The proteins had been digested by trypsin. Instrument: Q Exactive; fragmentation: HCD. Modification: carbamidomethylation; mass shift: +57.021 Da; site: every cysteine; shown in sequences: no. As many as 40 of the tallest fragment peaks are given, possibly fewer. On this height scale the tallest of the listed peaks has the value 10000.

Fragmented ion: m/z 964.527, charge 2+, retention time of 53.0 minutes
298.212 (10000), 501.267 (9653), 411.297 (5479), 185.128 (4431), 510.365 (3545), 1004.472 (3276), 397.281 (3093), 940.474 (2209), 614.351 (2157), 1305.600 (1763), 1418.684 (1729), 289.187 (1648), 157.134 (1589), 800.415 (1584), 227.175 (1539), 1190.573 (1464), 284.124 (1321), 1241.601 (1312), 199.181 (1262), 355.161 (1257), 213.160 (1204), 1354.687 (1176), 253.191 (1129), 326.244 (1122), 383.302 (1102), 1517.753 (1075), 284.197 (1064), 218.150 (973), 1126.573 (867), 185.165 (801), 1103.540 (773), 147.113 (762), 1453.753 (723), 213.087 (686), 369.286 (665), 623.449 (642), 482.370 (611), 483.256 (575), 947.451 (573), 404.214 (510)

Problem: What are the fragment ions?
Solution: y_1 147.113, y_2 218.150, y_3 289.187, y_4 404.214, y_5 501.267, y_6 614.351, y_8 800.415, y_9 947.451, y_10 1004.472, y_11 1103.540, y_12 1190.573, y_13 1305.600, y_14 1418.684, y_15 1517.753, b_2 185.128, b_3 298.212, b_4 411.297, b_5 510.365, b_6 623.449, y_5-H2O 483.256, y_10-CH4SO 940.474, y_12-CH4SO 1126.573, y_13-CH4SO 1241.601, y_14-CH4SO 1354.687, y_15-CH4SO 1453.753, a_2 157.134, a_4 383.302, a_5 482.370, IV-CO internal 185.165, II-CO internal 199.181, PD internal 213.087, IV internal 213.160, II internal 227.175, PDA internal 284.124, IIV internal 326.244, PDAA internal 355.161

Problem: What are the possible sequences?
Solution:
1. AIIIVLDSVGM(ox)GELPDAAK (high, 99%)

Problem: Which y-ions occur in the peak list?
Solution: y1, y2, y3, y4, y5, y6, y8, y9, y10, y11, y12, y13, y14 and y15.

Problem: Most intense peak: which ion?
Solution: The peak at m/z 298.212 belongs to b_3, i.e. the first 3 residues (AII), charge 1+.